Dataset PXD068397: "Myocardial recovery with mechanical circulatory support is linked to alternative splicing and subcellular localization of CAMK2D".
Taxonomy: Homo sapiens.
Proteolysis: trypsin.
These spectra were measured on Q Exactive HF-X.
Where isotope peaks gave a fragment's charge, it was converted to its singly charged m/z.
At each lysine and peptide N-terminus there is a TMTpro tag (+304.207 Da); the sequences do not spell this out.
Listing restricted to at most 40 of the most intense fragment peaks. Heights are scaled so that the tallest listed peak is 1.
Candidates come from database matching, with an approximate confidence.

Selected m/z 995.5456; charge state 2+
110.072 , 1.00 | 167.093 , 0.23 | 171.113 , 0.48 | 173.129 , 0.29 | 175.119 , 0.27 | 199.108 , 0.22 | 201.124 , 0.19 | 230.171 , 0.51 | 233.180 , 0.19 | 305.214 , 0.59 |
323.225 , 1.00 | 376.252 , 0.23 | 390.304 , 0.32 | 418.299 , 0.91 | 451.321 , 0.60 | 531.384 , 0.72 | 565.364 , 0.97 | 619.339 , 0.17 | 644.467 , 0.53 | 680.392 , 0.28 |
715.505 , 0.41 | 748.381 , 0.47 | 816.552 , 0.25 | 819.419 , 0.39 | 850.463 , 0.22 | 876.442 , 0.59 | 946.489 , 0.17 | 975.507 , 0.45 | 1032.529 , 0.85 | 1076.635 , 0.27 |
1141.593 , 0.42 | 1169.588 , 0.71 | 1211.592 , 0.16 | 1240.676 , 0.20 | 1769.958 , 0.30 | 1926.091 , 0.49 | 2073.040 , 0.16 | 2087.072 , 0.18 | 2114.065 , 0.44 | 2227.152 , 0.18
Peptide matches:
- LLLATMESM[+15.9949]N[+0.9840]GGK: 0.95
- LLLATM[+15.9949]ESMN[+0.9840]GGK: 0.05
PTMs: oxidation on M9 and deamidation on N10; Molecular formula: C73[13C]14H150N16[15N]4O27S2; Theoretical neutral mass: 1989.0772 Da; Precursor error: -0.3 ppm; Cleavages seen: 9 of 12; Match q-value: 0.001; Protein's organism: Homo sapiens
Explained peaks under the best match:
110.072 , 1.00 = ? | 167.093 , 0.23 = ? | 171.113 , 0.48 = ? | 173.129 , 0.29 = ? | 175.119 , 0.27 = ? | 199.108 , 0.22 = ? | 201.124 , 0.19 = ? | 230.171 , 0.51 = ? | 233.180 , 0.19 = ? | 305.214 , 0.59 = cleaved tag |
323.225 , 1.00 = ? | 376.252 , 0.23 = ? | 390.304 , 0.32 = a1+ | 418.299 , 0.91 = b1+ | 451.321 , 0.60 = y1+ | 531.384 , 0.72 = b2+ | 565.364 , 0.97 = y3+ | 619.339 , 0.17 = ? | 644.467 , 0.53 = b3+ | 680.392 , 0.28 = y4+ |
715.505 , 0.41 = b4+ | 748.381 , 0.47 = ? | 816.552 , 0.25 = b5+ | 819.419 , 0.39 = ? | 850.463 , 0.22 = y6-CH4SO+ | 876.442 , 0.59 = ? | 946.489 , 0.17 = ? | 975.507 , 0.45 = ? | 1032.529 , 0.85 = ? | 1076.635 , 0.27 = b7+ |
1141.593 , 0.42 = ? | 1169.588 , 0.71 = ? | 1211.592 , 0.16 = y9-CH4SO+ | 1240.676 , 0.20 = ? | 1769.958 , 0.30 = ? | 1926.091 , 0.49 = ? | 2073.040 , 0.16 = ? | 2087.072 , 0.18 = ? | 2114.065 , 0.44 = ? | 2227.152 , 0.18 = ?